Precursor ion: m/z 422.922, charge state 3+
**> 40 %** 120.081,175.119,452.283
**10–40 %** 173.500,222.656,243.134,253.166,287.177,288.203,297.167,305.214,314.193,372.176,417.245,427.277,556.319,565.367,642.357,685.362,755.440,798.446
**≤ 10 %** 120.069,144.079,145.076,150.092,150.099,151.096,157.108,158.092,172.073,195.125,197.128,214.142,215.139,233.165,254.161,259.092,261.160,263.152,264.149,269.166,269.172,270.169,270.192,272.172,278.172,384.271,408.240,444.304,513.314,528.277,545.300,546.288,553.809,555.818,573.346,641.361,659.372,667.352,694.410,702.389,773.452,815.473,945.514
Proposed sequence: [TMTpro]-FLEELRR (prob. 98%)
Mods: a TMTpro tag on the N-terminus | Molecular formula: C51[13C]7H96N14[15N]2O15 | Monoisotopic mass: 1265.7417 Da | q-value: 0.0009 | Measured neutral mass: 1265.744 Da | Order not shown by the fragments: L5-R6
Peak assignments:
120.081 → F immonium
157.108 → y_1-18
158.092 → y_1-17
175.119 → y_1
214.142 → y_3-17^2
215.139 → int(LE-28)
222.656 → y_3^2
243.134 → int(LE)
259.092 → int(EE)
270.192 → int(LR)
278.172 → y_4-18^2
287.177 → y_4^2
305.214 → whole tag
314.193 → y_2-17
372.176 → int(LEE)
408.240 → y_6^2
417.245 → precursor-17^3
427.277 → y_3-17
444.304 → y_3
452.283 → b_1
528.277 → int(EELR)
556.319 → y_4-17
565.367 → b_2
573.346 → y_4
685.362 → y_5-17
694.410 → b_3
702.389 → y_5
798.446 → y_6-17
815.473 → y_6

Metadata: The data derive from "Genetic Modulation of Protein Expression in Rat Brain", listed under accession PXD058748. Sample species: Rattus norvegicus. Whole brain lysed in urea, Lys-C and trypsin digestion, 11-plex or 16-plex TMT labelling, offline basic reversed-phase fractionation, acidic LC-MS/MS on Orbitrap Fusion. Sample details: material: whole brain. Enzymatic digestion was performed using trypsin. Mass spectrometer: Orbitrap Fusion. Fragmentation method: HCD.